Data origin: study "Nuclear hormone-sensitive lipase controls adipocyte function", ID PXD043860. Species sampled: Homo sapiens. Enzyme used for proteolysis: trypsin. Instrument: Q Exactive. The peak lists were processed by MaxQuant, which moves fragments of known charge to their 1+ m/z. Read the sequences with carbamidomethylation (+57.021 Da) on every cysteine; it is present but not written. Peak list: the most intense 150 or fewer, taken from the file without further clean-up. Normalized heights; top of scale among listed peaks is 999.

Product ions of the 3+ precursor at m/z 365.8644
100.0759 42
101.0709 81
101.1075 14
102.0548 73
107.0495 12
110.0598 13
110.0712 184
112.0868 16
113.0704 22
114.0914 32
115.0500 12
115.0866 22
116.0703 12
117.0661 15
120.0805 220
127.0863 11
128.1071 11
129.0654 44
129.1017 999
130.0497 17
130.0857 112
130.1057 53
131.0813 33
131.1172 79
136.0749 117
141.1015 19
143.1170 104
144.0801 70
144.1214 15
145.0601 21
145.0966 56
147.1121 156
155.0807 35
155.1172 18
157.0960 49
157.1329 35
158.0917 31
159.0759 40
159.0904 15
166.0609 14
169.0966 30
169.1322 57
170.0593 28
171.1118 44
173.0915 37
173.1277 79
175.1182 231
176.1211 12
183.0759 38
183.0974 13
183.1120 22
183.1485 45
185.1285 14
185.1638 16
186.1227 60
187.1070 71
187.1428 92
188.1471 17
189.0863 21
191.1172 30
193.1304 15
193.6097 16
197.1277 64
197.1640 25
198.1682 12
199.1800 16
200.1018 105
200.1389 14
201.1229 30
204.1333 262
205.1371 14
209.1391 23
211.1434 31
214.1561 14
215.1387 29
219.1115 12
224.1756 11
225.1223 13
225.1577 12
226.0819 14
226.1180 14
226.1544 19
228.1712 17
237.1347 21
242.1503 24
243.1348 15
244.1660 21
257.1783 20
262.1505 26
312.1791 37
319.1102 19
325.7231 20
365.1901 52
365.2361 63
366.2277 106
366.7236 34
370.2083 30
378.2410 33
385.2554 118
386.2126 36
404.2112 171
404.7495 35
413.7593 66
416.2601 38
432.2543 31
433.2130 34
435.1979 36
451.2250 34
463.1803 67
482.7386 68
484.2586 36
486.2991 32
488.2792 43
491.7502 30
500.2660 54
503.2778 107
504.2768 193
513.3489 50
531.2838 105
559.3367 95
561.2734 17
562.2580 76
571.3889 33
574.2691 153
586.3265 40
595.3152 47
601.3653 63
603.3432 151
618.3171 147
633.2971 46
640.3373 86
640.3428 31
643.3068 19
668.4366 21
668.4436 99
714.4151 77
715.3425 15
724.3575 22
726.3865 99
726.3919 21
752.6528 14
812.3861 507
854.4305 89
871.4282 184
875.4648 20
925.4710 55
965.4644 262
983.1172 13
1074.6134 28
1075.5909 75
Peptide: LQDVHVAEGK (99%)
Elemental formula: C47H78N14O16
Explained intensity: 32%
Bonds covered: 8 of 9
From protein: Myosin light chain kinase, smooth muscle (MYLK, Q15746)
Residues: 1104-1113
Measured neutral mass: 1094.571 Da
Stretches of unproven order: A7-E8
Annotation: 147.11 y1, 204.13 y2, 404.21 y4, 503.28 y5, 640.34 y6, 370.21 y7++, 854.43 y8, 491.75 y9++, 242.15 b2, 129.10 y1-H2O, 130.09 y1-NH3, 186.12 y2-H2O, 187.11 y2-NH3, 243.13 y5-H2O++, 965.46 y9-NH3, 482.74 y9-H2O++, 225.12 b2-NH3, 214.16 a2, 101.07 Q immonium, 101.11 K immonium, 102.05 E immonium, 110.07 H immonium, 130.11 y1-H2O iso1, 205.14 y2 iso1